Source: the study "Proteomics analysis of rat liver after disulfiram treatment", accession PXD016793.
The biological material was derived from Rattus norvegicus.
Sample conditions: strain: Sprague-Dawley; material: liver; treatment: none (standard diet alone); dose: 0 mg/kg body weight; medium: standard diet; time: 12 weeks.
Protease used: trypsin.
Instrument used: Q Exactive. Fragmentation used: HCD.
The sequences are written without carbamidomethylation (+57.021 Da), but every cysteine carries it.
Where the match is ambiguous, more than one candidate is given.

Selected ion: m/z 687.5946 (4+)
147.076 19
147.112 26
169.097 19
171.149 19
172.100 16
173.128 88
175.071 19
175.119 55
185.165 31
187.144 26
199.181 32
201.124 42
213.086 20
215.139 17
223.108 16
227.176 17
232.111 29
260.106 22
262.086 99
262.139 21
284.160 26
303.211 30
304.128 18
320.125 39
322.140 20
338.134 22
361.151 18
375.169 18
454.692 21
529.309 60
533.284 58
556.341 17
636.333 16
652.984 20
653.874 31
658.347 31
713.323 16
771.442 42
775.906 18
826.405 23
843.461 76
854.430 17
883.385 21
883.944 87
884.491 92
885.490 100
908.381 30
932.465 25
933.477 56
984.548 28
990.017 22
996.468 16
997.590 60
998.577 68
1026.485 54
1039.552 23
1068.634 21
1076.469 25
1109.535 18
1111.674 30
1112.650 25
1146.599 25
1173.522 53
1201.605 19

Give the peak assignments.
175.119 -> y1 +R, 303.211 -> y2 +K, 529.309 -> y4 +PE, 658.347 -> y5 +E, 771.442 -> y6 +I, 997.590 -> y8 +II, 1068.634 -> y9 +A, 653.874 -> y11^2+ +TH, 775.906 -> y13^2+ +ED, 883.944 -> y15^2+ +SE, 933.477 -> y16^2+ +V, 990.017 -> y17^2+ +L, 1039.552 -> y18^2+ +V, 175.071 -> b2 +SS, 338.134 -> b3 +Y, 320.125 -> b3-18, 147.076 -> a2, 304.128 -> internal SYA-18, 322.140 -> internal SYA, 361.151 -> internal TCV

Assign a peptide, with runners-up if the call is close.
SSYATCVLVSEEDTHAIIIEPEKR (prob. 99%)

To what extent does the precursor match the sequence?
theoretical_mz=687.5944; error=+0.3 ppm.

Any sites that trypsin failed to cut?
The enzyme failed to cut after K23, giving a count of 1.

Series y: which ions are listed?
y1, y2, y4, y5, y6, y8, y9, y11, y13, y15, y16, y17 and y18.

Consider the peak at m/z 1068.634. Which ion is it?
Identity of m/z 1068.634: y9 - the last 9 residues (AIIIEPEKR), charge 1+.